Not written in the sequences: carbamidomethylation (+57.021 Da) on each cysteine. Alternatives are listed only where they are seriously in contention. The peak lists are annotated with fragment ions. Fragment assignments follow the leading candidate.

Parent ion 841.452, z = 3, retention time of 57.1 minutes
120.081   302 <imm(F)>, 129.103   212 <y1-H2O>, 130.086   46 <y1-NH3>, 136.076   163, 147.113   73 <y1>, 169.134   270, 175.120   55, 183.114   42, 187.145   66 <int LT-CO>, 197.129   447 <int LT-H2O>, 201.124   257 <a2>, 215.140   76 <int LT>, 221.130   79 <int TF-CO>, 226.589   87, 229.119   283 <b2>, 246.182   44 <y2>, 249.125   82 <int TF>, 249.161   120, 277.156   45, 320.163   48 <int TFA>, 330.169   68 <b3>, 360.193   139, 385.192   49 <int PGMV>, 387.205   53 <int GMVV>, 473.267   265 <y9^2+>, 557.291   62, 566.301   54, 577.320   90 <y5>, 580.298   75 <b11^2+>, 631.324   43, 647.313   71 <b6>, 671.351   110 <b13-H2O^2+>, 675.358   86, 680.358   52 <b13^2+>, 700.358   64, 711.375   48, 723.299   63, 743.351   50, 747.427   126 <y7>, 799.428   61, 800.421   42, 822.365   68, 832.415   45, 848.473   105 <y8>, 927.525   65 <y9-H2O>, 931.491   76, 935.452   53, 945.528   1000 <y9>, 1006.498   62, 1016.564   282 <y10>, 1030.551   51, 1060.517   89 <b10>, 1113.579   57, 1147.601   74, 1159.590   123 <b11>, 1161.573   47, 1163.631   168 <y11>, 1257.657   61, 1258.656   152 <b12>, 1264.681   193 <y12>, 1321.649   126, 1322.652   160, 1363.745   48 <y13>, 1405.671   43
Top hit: VETGM[+15.9949]IKPGMVVTFAPTGLTTEVK (medium) / VETGMIKPGM[+15.9949]VVTFAPTGLTTEVK (very low)
The doubt is over which residue is modified.
Neutral mass: 2521.334 Da

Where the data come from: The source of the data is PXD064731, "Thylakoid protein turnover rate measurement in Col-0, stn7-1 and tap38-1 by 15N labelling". The biological material was derived from Arabidopsis thaliana. The sample: strain: Col-0; genotype: wild type; treatment: 15N metabolic labelling. The protease used was trypsin. Recorded with HCD fragmentation (instrument: Orbitrap Exploris 240).